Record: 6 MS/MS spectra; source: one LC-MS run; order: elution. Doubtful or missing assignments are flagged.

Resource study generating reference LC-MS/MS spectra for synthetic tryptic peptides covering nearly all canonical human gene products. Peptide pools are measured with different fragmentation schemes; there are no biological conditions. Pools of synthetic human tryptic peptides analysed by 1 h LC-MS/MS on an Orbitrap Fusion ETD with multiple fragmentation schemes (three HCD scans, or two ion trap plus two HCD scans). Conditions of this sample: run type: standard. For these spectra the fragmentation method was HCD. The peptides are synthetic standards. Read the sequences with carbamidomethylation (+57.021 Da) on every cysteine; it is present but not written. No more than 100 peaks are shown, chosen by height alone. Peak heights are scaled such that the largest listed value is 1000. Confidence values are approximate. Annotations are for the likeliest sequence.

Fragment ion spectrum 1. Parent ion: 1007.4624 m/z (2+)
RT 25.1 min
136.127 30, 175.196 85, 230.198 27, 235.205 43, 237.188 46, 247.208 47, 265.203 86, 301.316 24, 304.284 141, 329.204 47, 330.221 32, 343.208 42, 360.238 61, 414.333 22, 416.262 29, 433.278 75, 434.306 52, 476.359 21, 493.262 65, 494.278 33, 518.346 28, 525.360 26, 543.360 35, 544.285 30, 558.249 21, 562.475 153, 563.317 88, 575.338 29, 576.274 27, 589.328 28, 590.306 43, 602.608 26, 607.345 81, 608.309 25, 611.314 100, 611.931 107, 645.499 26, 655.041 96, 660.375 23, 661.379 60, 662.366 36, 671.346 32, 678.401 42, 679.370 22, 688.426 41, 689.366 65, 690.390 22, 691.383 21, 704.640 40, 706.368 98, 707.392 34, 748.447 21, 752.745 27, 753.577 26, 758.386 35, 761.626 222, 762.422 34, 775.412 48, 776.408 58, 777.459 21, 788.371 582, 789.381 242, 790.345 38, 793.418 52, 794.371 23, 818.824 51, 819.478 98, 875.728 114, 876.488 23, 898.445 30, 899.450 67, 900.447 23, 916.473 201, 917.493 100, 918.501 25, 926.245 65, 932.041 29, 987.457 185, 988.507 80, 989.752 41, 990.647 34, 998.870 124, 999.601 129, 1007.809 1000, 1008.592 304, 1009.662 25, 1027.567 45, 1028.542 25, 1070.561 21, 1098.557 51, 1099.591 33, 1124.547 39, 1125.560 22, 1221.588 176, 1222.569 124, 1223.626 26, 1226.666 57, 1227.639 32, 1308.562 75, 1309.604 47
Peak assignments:
* 987.46 = y8
* 1308.56 = y11 +SPH
Peptide candidates: {"YTIDNVSPHAQPEEEER": "60%", "anything else": "40%"}
Neutral mass: 2012.910 Da

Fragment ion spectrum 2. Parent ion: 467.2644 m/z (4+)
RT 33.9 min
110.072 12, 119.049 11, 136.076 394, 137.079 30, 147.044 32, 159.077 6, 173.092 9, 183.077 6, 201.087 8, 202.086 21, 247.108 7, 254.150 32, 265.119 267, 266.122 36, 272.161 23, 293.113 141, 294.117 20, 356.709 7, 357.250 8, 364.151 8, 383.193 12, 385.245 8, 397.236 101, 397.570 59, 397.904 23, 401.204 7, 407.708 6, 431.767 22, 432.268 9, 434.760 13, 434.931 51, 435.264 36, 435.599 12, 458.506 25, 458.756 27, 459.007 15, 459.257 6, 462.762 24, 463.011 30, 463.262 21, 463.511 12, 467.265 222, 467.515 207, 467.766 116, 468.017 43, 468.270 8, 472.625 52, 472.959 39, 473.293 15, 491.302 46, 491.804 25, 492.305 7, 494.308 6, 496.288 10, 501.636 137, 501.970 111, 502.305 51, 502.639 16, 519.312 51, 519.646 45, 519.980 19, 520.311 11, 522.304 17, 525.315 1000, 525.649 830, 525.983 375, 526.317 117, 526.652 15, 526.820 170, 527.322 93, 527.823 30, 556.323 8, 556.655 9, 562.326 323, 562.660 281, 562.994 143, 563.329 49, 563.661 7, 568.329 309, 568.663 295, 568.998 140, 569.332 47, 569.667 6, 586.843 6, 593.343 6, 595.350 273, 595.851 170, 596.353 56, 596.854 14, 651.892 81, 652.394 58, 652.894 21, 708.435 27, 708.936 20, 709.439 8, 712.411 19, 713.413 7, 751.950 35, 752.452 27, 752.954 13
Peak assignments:
* 712.41 = y7
* 356.71 = y7++
* 434.76 = y8++ +R
* 491.30 = y9++ +L
* 526.82 = y10++ +A
* 595.35 = y11++ +H
* 397.24 = y11+++
* 651.89 = y12++ +I
* 434.93 = y12+++
* 708.44 = y13++ +L
* 472.63 = y13+++
* 751.95 = y14++ +S
* 501.64 = y14+++
* 525.32 = y15+++ +A
* 568.33 = y16+++ +E
* 293.11 = b2 +YE
* 364.15 = b3 +A
* 407.71 = b7++
* 586.84 = y11-NH3++
* 265.12 = a2
* 462.76 = prec-H2O++++
* 463.01 = prec-NH3++++
* 467.27 = prec++++
* 159.08 = AS internal
* 173.09 = EA-CO internal
* 183.08 = EA-H2O internal
* 201.09 = EA internal
* 254.15 = ASL-H2O internal
* 272.16 = ASL internal
* 385.25 = ASLI internal
* 401.20 = EASL internal
* 110.07 = immonium H
* 136.08 = immonium Y
* 137.08 = immonium Y M+1
* 266.12 = a2 M+1
* 294.12 = b2 M+1
* 397.57 = y11+++ M+1
* 397.90 = y11+++ M+2
* 435.26 = y12+++ M+1
* 435.60 = y12+++ M+2
* 463.26 = prec-NH3++++ M+1
* 463.51 = prec-NH3++++ M+2
* 467.52 = prec++++ M+1
* 467.77 = prec++++ M+2
* 468.02 = prec++++ M+3
* 472.96 = y13+++ M+1
* 473.29 = y13+++ M+2
* 491.80 = y9++ M+1
* 492.31 = y9++ M+2
* 501.97 = y14+++ M+1
* 502.31 = y14+++ M+2
* 502.64 = y14+++ M+3
* 525.65 = y15+++ M+1
* 525.98 = y15+++ M+2
* 526.32 = y15+++ M+3
* 527.32 = y10++ M+1
* 527.82 = y10++ M+2
* 568.66 = y16+++ M+1
* 569.00 = y16+++ M+2
* 569.33 = y16+++ M+3
* 595.85 = y11++ M+1
* 596.35 = y11++ M+2
* 596.85 = y11++ M+3
* 652.39 = y12++ M+1
* 652.89 = y12++ M+2
* 708.94 = y13++ M+1
* 709.44 = y13++ M+2
* 713.41 = y7 M+1
* 752.45 = y14++ M+1
* 752.95 = y14++ M+2
Peptide candidates: {"YEASLIHALRPAGAQLR": "99%"}
Chemical formula: C83H136N26O23
Precursor mass error: +0.7 ppm
Neutral mass: 1865.028 Da

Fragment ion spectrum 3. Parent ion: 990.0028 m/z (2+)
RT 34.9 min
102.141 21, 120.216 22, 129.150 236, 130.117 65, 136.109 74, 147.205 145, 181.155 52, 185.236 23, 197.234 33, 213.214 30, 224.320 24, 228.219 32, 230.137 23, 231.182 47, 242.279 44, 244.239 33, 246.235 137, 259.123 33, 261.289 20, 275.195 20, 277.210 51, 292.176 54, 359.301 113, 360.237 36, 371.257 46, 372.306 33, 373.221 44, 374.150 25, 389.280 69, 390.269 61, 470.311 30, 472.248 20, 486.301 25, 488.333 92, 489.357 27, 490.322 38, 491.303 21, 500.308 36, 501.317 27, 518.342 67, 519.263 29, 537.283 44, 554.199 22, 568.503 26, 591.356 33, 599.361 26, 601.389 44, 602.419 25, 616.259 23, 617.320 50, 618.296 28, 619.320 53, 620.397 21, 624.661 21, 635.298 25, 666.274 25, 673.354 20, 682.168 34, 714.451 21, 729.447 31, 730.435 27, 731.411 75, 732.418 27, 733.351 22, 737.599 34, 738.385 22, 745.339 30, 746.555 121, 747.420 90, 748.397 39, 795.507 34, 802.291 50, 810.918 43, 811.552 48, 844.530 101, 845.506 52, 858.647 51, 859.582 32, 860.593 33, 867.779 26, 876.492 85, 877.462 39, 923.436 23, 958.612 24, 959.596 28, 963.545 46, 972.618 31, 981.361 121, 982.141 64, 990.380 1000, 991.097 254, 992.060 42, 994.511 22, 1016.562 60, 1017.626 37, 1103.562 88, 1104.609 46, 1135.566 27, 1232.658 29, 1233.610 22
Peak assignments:
* 1103.56 = y10
Peptide candidates: {"KLFETQESGDLNEELVK": "60%", "anything else": "40%"}
Neutral mass: 1977.991 Da

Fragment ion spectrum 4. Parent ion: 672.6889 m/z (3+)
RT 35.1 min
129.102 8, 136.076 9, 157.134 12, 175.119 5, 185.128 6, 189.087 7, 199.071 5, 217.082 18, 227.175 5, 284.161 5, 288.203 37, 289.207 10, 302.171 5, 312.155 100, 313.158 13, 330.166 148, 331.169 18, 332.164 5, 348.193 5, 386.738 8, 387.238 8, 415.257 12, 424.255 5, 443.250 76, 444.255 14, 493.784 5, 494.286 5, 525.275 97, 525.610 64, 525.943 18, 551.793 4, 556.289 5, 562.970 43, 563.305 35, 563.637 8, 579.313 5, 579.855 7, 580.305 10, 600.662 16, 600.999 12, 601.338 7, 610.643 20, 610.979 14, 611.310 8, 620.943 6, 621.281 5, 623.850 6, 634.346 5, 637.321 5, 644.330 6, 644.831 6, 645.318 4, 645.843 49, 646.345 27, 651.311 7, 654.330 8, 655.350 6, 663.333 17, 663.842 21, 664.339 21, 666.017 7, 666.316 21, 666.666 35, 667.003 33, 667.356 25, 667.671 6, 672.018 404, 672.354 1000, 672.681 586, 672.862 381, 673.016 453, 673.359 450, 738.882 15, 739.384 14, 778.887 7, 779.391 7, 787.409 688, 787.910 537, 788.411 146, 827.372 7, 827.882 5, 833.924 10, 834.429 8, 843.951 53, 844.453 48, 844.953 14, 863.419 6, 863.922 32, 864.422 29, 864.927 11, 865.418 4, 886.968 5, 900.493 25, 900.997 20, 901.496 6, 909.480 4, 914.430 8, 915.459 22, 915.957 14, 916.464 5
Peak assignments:
* 175.12 = y1 +R
* 645.84 = y11++
* 738.88 = y12++ +W
* 787.41 = y13++ +P
* 843.95 = y14++ +L
* 562.97 = y14+++
* 900.49 = y15++ +L
* 600.66 = y15+++
* 634.35 = y16+++ +T
* 217.08 = b2 +DT
* 330.17 = b3 +L
* 443.25 = b4 +L
* 199.07 = b2-H2O
* 312.16 = b3-H2O
* 189.09 = a2
* 302.17 = a3
* 415.26 = a4
* 227.18 = LL internal
* 313.16 = b3-H2O M+1
* 331.17 = b3 M+1
* 444.26 = b4 M+1
* 563.31 = y14+++ M+1
* 563.64 = y14+++ M+2
* 601.00 = y15+++ M+1
* 601.34 = y15+++ M+2
* 646.35 = y11++ M+1
* 739.38 = y12++ M+1
* 787.91 = y13++ M+1
* 788.41 = y13++ M+2
* 844.45 = y14++ M+1
* 844.95 = y14++ M+2
* 901.00 = y15++ M+1
* 901.50 = y15++ M+2
Peptide candidates: {"DTLLPWPQHQNANGLRR": "90%"}
Chemical formula: C88H138N30O25
Precursor mass error: -0.0 ppm
Neutral mass: 2015.045 Da

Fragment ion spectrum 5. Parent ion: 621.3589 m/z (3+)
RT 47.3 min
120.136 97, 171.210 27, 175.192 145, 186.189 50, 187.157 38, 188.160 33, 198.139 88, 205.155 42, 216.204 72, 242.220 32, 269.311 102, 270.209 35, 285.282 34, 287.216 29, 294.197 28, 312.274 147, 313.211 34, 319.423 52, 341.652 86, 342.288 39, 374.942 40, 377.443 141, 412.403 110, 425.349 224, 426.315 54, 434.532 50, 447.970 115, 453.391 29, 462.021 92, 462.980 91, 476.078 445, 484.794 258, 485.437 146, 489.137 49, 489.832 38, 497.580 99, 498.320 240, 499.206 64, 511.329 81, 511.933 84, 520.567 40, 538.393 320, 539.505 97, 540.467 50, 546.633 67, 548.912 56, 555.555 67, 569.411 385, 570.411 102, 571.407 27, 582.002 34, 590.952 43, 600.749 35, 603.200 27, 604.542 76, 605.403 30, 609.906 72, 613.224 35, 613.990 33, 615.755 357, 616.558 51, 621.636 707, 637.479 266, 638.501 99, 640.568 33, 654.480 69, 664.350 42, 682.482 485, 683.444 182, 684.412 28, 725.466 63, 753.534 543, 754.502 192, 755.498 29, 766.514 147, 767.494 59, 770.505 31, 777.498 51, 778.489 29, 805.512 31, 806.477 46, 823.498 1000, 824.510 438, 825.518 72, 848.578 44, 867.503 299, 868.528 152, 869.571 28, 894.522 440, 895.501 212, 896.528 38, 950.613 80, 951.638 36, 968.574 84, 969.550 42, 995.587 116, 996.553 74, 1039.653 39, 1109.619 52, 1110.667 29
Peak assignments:
* 894.52 = y8
* 1109.62 = y10 +NT
* 867.50 = b8
Peptide candidates: {"RDLIALANTAGEVLLHR": "60%", "anything else": "40%"}
Neutral mass: 1861.055 Da

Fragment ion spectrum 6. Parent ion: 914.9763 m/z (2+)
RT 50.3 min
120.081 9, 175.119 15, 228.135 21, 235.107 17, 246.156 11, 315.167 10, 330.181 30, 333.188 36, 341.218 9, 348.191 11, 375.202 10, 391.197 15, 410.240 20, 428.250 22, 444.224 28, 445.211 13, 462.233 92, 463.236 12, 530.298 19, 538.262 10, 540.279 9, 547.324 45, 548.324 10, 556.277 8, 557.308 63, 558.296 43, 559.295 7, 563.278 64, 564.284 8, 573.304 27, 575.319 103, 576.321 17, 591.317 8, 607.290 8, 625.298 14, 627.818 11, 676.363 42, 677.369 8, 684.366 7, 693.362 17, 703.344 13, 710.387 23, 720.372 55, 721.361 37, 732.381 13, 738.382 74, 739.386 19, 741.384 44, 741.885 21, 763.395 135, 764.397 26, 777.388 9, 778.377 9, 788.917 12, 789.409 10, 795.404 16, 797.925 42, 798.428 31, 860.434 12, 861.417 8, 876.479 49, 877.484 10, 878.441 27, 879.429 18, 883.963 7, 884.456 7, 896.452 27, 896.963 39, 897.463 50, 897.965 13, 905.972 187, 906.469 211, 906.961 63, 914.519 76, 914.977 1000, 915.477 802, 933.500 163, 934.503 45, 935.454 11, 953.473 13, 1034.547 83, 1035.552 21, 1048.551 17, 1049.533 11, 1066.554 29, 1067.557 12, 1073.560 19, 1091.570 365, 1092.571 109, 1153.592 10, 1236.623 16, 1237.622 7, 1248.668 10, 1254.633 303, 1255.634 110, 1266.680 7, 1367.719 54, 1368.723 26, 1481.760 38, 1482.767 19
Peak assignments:
* 175.12 = y1 +R
* 246.16 = y2 +A
* 333.19 = y3 +S
* 563.28 = y5 +TE
* 676.36 = y6 +L
* 763.40 = y7 +S
* 876.48 = y8 +L
* 933.50 = y9 +G
* 1034.55 = y10 +T
* 1091.57 = y11 +G
* 1254.63 = y12 +Y
* 627.82 = y12++
* 684.37 = y13++ +L
* 1481.76 = y14 +N
* 741.38 = y14++
* 797.93 = y15++ +I
* 235.11 = b2 +FS
* 348.19 = b3 +I
* 462.23 = b4 +N
* 575.32 = b5 +L
* 738.38 = b6 +Y
* 795.40 = b7 +G
* 896.45 = b8 +T
* 953.47 = b9 +G
* 1066.55 = b10 +L
* 1153.59 = b11 +S
* 1266.68 = b12 +L
* 1367.72 = b13 +T
* 1073.56 = y11-H2O
* 1236.62 = y12-H2O
* 732.38 = y14-H2O++
* 788.92 = y15-H2O++
* 330.18 = b3-H2O
* 444.22 = b4-H2O
* 445.21 = b4-NH3
* 557.31 = b5-H2O
* 558.30 = b5-NH3
* 720.37 = b6-H2O
* 721.36 = b6-NH3
* 777.39 = b7-H2O
* 778.38 = b7-NH3
* 878.44 = b8-H2O
* 879.43 = b8-NH3
* 935.45 = b9-H2O
* 1048.55 = b10-H2O
* 1049.53 = b10-NH3
* 1248.67 = b12-H2O
* 547.32 = a5
* 710.39 = a6
* 905.97 = prec-H2O++
* 914.98 = prec++
* 228.14 = IN internal
* 315.17 = SIN internal
* 341.22 = INL internal
* 391.20 = NLY internal
* 428.25 = SINL internal
* 120.08 = immonium F
* 463.24 = b4 M+1
* 548.32 = a5 M+1
* 559.30 = b5-NH3 M+1
* 564.28 = y5 M+1
* 576.32 = b5 M+1
* 677.37 = y6 M+1
* 739.39 = b6 M+1
* 741.89 = y14++ M+1
* 764.40 = y7 M+1
* 798.43 = y15++ M+1
* 877.48 = y8 M+1
* 906.47 = prec-H2O++ M+1
* 915.48 = prec++ M+1
* 934.50 = y9 M+1
* 1035.55 = y10 M+1
* 1067.56 = b10 M+1
* 1092.57 = y11 M+1
* 1237.62 = y12-H2O M+1
* 1255.63 = y12 M+1
* 1368.72 = b13 M+1
* 1482.77 = y14 M+1
Peptide candidates: {"FSINLYGTGLSLTESAR": "99%"}
Chemical formula: C81H129N21O27
Precursor mass error: +0.7 ppm
Neutral mass: 1827.938 Da